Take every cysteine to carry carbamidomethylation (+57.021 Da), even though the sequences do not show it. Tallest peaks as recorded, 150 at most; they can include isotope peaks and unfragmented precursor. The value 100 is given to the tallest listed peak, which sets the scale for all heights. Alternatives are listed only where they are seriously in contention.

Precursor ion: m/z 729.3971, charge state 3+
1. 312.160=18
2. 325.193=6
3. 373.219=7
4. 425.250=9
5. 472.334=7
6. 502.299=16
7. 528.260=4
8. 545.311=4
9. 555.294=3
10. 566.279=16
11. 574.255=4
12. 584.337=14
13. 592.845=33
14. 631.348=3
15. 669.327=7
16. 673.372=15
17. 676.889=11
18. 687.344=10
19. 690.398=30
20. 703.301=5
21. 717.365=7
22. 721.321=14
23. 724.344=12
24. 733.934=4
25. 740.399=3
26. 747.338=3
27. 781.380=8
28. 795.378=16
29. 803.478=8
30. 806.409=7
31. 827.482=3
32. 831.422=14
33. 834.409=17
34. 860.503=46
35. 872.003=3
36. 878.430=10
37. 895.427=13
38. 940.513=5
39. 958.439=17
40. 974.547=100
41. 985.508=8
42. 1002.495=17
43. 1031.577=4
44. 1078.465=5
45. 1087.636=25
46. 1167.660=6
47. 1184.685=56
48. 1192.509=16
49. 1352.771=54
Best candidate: FDFPDVLPAPLNGIW(+31.99)AILR
Confidence in the match: 90%
Close rivals: n/a
Precursor mass error: +5.6 ppm; Matched intensity: 64%; Observed mass: 2185.169 Da
Fragment assignments: 472.33 = y4, 584.34 = y10-NH3++, 592.85 = y10++, 673.37 = y5-NH3, 676.89 = y12++, 690.40 = y5, 703.30 = b6-H2O, 721.32 = b6, 803.48 = y6, 806.41 = a7, 834.41 = b7, 860.50 = y7, 974.55 = y8, 1002.50 = b9, 1087.64 = y9, 1167.66 = y10-NH3, 1184.69 = y10, 1352.77 = y12

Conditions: Taxonomy: Arabidopsis thaliana. Proteolysis: trypsin. Measured on Q Exactive.